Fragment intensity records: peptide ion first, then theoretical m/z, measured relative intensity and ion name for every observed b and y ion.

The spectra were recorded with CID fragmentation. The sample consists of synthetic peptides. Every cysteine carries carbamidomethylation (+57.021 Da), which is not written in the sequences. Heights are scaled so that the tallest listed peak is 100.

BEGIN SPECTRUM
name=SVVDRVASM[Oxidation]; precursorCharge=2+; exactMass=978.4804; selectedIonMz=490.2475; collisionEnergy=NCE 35
mass,abundance (%),assignment
166.053,13,y1
187.108,30,b2
253.085,62,y2
279.156,1,b5^2
286.176,8,b3
290.150,1,y5^2
324.122,15,y3
347.663,1,y6^2
364.208,1,b7^2
397.197,57,y7^2
401.203,3,b4
423.191,7,y4
446.731,2,y8^2
557.304,8,b5
579.292,6,y5
656.373,22,b6
694.319,31,y6
727.410,91,b7
793.387,100,y7
814.442,21,b8
892.456,1,y8
END SPECTRUM

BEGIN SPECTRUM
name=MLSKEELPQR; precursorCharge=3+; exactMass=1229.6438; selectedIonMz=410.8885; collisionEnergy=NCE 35
mass,abundance (%),assignment
152.092,1,y2^2
175.119,1,y1
200.619,19,y3^2
245.132,15,b2
257.161,2,y4^2
295.154,1,b5^2
303.178,3,y2
321.682,1,y5^2
332.164,1,b3
359.676,3,b6^2
400.230,55,y3
416.218,1,b7^2
450.251,2,y7^2
460.259,1,b4
464.744,1,b8^2
493.767,95,y8^2
513.314,2,y4
528.773,1,b9^2
550.309,100,y9^2
589.301,1,b5
642.357,1,y5
718.344,6,b6
771.400,3,y6
831.428,6,b7
899.495,1,y7
928.481,1,b8
986.527,1,y8
END SPECTRUM

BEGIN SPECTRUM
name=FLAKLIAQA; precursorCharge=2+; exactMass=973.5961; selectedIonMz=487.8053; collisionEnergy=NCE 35
mass,abundance (%),assignment
218.114,5,y2
261.160,29,b2
287.192,1,b5^2
289.151,17,y3
332.197,4,b3
343.734,1,b6^2
379.252,3,b7^2
402.235,3,y4
414.271,1,y8^2
443.281,100,b8^2
460.292,5,b4
515.319,2,y5
573.376,5,b5
643.414,5,y6
686.460,40,b6
714.451,51,y7
757.497,21,b7
827.535,1,y8
885.556,2,b8
END SPECTRUM

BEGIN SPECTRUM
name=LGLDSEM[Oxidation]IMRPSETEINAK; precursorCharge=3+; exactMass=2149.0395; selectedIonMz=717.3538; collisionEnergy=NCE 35
mass,abundance (%),assignment
218.150,1,y2
223.142,1,y4^2
284.197,6,b3
332.193,4,y3
338.187,2,y6^2
399.224,17,b4
445.277,6,y4
446.225,4,y8^2
486.256,15,b5
572.801,100,y10^2
574.320,17,y5
581.783,54,b10^2
615.298,14,b6
630.310,21,b11^2
638.322,51,y11^2
675.367,28,y6
694.864,37,y12^2
738.347,9,b13^2
762.334,7,b7
788.871,7,b14^2
804.410,6,y7
832.903,28,y14^2
853.392,16,b15^2
875.418,16,b8
876.419,98,y15^2
891.442,8,y8
909.934,10,b16^2
933.932,82,y16^2
966.956,10,b17^2
988.495,71,y9
990.474,46,y17^2
1002.474,17,b18^2
1006.458,18,b9
1018.985,44,y18^2
1144.596,3,y10
1162.559,6,b10
1259.612,4,b11
1346.644,1,b12
1535.756,1,y13
END SPECTRUM

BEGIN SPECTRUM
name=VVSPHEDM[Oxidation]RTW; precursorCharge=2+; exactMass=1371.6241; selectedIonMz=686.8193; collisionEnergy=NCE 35
mass,abundance (%),assignment
199.144,1,b2
205.097,1,y1
286.176,3,b3
306.145,1,y2
325.169,1,b6^2
362.658,1,y5^2
383.229,1,b4
427.179,1,y6^2
456.200,1,b8^2
462.246,2,y3
495.709,57,y7^2
520.288,3,b5
534.251,2,b9^2
544.235,100,y8^2
584.774,13,b10^2
587.751,52,y9^2
609.281,24,y4
637.285,6,y10^2
649.330,4,b6
724.308,8,y5
764.357,16,b7
853.351,11,y6
911.393,1,b8
990.410,5,y7
1067.494,1,b9
1087.463,12,y8
1168.542,1,b10
1174.495,8,y9
1273.563,1,y10
END SPECTRUM

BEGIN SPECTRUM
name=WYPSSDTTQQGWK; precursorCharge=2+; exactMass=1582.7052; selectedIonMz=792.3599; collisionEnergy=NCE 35
mass,abundance (%),assignment
333.192,1,y2
350.150,5,b2
390.214,1,y3
447.203,1,b3
482.230,1,y8^2
518.272,1,y4
525.746,1,y9^2
534.235,1,b4
569.262,1,y10^2
617.789,100,y11^2
621.267,1,b5
646.331,1,y5
699.320,4,y12^2
736.294,1,b6
747.378,2,y6
837.341,1,b7
848.426,4,y7
938.389,1,b8
963.453,3,y8
1050.485,4,y9
1066.448,1,b9
1137.517,3,y10
1194.506,1,b10
1234.570,47,y11
1251.528,1,b11
1397.633,1,y12
1437.607,2,b12
END SPECTRUM

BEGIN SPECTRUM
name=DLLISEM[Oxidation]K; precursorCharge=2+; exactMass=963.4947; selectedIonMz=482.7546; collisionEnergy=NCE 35
mass,abundance (%),assignment
147.113,1,y1
229.118,50,b2
255.615,1,y4^2
294.148,3,y2
342.202,62,b3
368.699,13,y6^2
423.191,6,y3
425.241,2,y7^2
455.286,42,b4
510.223,85,y4
542.318,5,b5
623.307,100,y5
671.361,1,b6
736.391,72,y6
818.396,3,b7
849.475,1,y7
END SPECTRUM

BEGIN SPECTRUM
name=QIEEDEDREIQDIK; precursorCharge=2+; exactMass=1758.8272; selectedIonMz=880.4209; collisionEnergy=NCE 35
mass,abundance (%),assignment
242.150,1,b2
260.197,17,y2
371.193,2,b3
375.224,6,y3
451.259,2,y7^2
500.235,2,b4
503.282,6,y4
508.220,2,b8^2
508.772,2,y8^2
573.293,9,y9^2
615.262,4,b5
616.366,7,y5
629.283,1,b10^2
630.807,5,y10^2
693.313,2,b11^2
695.328,9,y11^2
744.305,1,b6
745.409,3,y6
750.826,21,b12^2
759.850,6,y12^2
807.368,6,b13^2
816.392,100,y13^2
859.332,9,b7
901.510,26,y7
1015.433,2,b8
1016.537,8,y8
1144.475,5,b9
1145.580,14,y9
1257.559,8,b10
1260.607,7,y10
1385.618,5,b11
1389.649,3,y11
1500.645,44,b12
1518.692,4,y12
1613.729,7,b13
1631.776,1,y13
END SPECTRUM

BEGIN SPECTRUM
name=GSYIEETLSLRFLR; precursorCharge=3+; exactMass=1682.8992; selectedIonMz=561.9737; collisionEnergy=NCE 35
mass,abundance (%),assignment
175.119,1,y1
218.139,1,y3^2
288.203,1,y2
296.190,1,y4^2
308.124,7,b3
352.732,2,y5^2
396.248,17,y6^2
421.208,10,b4
435.271,2,y3
452.790,6,y7^2
503.314,9,y8^2
550.251,11,b5
567.835,2,y9^2
591.373,1,y4
625.325,2,b11^2
632.356,100,y10^2
679.293,1,b6
688.898,69,y11^2
698.859,1,b12^2
704.457,1,y5
770.430,32,y12^2
780.341,1,b7
791.489,1,y6
813.946,1,y13^2
893.425,2,b8
980.457,1,b9
1093.541,1,b10
END SPECTRUM

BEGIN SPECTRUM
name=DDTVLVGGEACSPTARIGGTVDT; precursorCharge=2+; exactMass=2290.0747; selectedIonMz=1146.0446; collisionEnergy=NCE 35
mass,abundance (%),assignment
332.109,1,b3
334.161,1,y3
431.177,4,b4
435.209,1,y4
492.230,2,y5
544.261,14,b5
544.291,14,y11^2
549.251,5,y6
643.330,21,b6
662.336,8,y7
700.351,6,b7
703.341,1,y14^2
757.373,5,b8
796.373,2,y16^2
815.380,5,b16^2
818.437,29,y8
824.883,3,y17^2
871.923,7,b17^2
874.418,9,y18^2
886.415,14,b9
889.474,10,y9
900.433,4,b18^2
928.944,5,b19^2
930.960,31,y19^2
957.452,16,b10
979.468,20,b20^2
980.494,3,y20^2
990.521,4,y10
1029.002,21,b21^2
1031.018,4,y21^2
1086.516,30,b22^2
1087.574,57,y11
1088.531,15,y22^2
1117.483,22,b11
1174.606,45,y12
1204.515,15,b12
1301.568,1,b13
1334.637,33,y13
1402.615,5,b14
1405.674,34,y14
1473.653,15,b15
1534.717,7,y15
1591.738,19,y16
1629.754,21,b16
1648.760,100,y17
1742.838,32,b17
1747.828,16,y18
1799.859,10,b18
1856.881,3,b19
1860.912,6,y19
1957.928,1,b20
1959.980,1,y20
END SPECTRUM